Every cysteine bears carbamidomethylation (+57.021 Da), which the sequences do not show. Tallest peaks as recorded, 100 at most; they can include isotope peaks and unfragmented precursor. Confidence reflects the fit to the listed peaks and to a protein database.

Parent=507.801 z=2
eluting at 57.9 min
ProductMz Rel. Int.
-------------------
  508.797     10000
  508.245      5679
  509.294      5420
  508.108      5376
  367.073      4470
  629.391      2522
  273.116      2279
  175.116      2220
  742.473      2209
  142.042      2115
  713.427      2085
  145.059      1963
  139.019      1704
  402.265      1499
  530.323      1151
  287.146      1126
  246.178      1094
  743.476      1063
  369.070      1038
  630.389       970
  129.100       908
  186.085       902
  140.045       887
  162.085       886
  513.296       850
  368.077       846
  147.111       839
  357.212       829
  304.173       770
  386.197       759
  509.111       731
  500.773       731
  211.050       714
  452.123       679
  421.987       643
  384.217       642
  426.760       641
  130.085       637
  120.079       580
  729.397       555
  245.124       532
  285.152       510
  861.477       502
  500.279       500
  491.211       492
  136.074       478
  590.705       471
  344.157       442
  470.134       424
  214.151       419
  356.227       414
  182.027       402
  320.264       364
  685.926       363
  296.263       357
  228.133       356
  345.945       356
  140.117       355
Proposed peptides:
  SGQLVQGVVK (prob. 99%)
Modifications: none
Formula: C44H79N13O14
Calculated monoisotopic mass: 1013.5869 Da
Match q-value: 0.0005
Fragment annotation:
- y1-H2O, 129.100
- y1-NH3, 130.085
- b2, 145.059
- y1, 147.111
- a3, 245.124
- y2, 246.178
- b3, 273.116
- internal VQG, 285.152
- internal VQGV, 384.217
- b4, 386.197
- y4, 402.265
- y5-NH3, 513.296
- y5, 530.323
- y6, 629.391
- y7, 742.473
- y7+i, 743.476

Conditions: RNA-centric pull-down of plant proteins with RNA fragment baits; proteomic LC-MS/MS on an Orbitrap Exploris 480. Experimental condition: organism: Nicotiana benthamiana. Protein digestion was performed with trypsin. Acquisition: HCD on Orbitrap Exploris 480.